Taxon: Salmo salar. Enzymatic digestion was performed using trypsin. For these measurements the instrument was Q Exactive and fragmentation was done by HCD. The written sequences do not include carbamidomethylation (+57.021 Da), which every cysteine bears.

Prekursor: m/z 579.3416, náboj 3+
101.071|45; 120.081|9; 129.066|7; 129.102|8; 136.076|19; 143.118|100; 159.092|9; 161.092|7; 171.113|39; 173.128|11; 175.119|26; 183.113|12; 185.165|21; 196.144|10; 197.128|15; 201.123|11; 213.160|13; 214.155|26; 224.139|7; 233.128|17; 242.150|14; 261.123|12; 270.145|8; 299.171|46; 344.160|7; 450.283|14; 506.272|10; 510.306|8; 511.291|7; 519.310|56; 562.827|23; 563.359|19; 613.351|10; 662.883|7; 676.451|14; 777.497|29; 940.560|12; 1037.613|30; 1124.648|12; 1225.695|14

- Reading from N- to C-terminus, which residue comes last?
  Arginine, R.

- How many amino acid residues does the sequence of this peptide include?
  15 amino acid residues.

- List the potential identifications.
    GIQIVTSPYTILFKR: 0.99

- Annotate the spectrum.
  a2 = 143.118; y8++ = 519.310; b3 = 299.171; Imm-Q = 101.071; b2 = 171.113; y8 = 1037.613; y6 = 777.497; y1 = 175.119; IQ-CO internal = 214.155; y9++ = 562.827; IV-CO internal = 185.165; Imm-Y = 136.076; PY-CO internal = 233.128; y3 = 450.283; IQ internal = 242.150; y5 = 676.451; y10 = 1225.695; IV internal = 213.160; PY internal = 261.123; y7 = 940.560; y9 = 1124.648; VT-H2O internal = 183.113; VT-CO internal = 173.128; VT internal = 201.123; y10++ = 613.351; Imm-F = 120.081; y8-H2O++ = 510.306; y11++ = 662.883

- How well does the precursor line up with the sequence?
  The m/z should be 579.3417 in theory, so the error is -0.2 ppm.